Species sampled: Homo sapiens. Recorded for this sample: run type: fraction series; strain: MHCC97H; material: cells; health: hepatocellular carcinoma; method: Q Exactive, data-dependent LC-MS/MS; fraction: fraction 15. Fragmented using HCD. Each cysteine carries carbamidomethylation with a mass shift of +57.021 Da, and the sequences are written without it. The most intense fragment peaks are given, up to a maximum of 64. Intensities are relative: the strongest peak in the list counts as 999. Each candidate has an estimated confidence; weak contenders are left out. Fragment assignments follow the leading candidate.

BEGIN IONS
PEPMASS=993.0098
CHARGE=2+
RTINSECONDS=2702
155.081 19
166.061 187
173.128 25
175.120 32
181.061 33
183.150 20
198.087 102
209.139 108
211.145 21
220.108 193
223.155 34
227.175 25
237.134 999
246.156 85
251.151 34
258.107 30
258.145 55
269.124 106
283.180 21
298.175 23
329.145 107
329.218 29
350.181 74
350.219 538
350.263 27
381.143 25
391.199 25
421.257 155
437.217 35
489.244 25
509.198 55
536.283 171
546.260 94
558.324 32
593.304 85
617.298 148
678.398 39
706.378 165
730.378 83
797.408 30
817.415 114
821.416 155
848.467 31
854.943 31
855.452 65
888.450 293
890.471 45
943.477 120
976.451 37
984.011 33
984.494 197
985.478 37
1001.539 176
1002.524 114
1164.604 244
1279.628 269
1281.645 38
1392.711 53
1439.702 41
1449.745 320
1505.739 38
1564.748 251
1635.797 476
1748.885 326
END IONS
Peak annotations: 175.120: y1, 246.156: y2, 489.244: y5, 546.260: y6, 617.298: y7, 730.378: y8, 817.415: y9, 888.450: y10, 1001.539: y11, 1164.604: y12, 1279.628: y13, 1392.711: y14, 1449.745: y15, 1564.748: y16, 1635.797: y17, 1748.885: y18, 943.477: y19++, 237.134: b2, 350.219: b3, 421.257: b4, 536.283: b5, 593.304: b6, 821.416: b8, 209.139: a2, 984.011: precursor-H2O++, 223.155: internal-HI-CO, 251.151: internal-HI, 258.107: internal-GEA, 437.217: internal-HIAD
Ranking:
#1 VHIADGLDYIASLAGGGEAR (high, 99%)
Modified residues: none
Monoisotopic mass: 1984.0014 Da
Precursor mass error: +1.8 ppm
Bonds covered: 17 of 19
Protein match: eEF1A lysine and N-terminal methyltransferase (METTL13, Q8N6R0)
Observed mass: 1984.005 Da
Order not fixed by the main ion series: G16-E18